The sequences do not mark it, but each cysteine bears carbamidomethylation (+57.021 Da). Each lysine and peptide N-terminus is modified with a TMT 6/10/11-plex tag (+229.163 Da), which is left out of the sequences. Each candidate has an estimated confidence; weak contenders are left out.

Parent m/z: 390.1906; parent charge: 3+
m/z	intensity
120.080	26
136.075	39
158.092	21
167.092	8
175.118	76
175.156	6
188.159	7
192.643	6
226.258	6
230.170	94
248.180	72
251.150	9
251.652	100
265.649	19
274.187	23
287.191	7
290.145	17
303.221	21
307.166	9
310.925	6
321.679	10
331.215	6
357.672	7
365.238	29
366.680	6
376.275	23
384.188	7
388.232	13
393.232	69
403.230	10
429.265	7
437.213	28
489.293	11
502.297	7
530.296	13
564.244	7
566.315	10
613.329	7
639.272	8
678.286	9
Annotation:
175.118 y1
290.145 y2
437.213 y3
639.272 y5
393.232 b1
530.296 b2
265.649 b2 2+
366.680 b4 2+
158.092 y1-NH3
357.672 b4-H2O 2+
365.238 a1
502.297 a2
384.188 prec-H2O 3+
120.080 Imm-F
136.075 Imm-Y
230.170 whole tag
Suggested sequence: YHSDFN(deam)R (0.98)
Calculated mass: 1167.5512 Da
Precursor error: -1.0 ppm
Intensity explained: 54%
Protein: Scaffold attachment factor B1 (SAFB, Q15424)
Protein positions: 736-742

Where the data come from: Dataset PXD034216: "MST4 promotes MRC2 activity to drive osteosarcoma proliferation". Sampled organism(s): Homo sapiens. Conditions of this sample: strain: SaOS-2; material: osteosarcoma cells; tmt mix: MST4 overexpression and empty vector control, three replicates each. The protease here was trypsin. Acquisition: HCD on Orbitrap Fusion.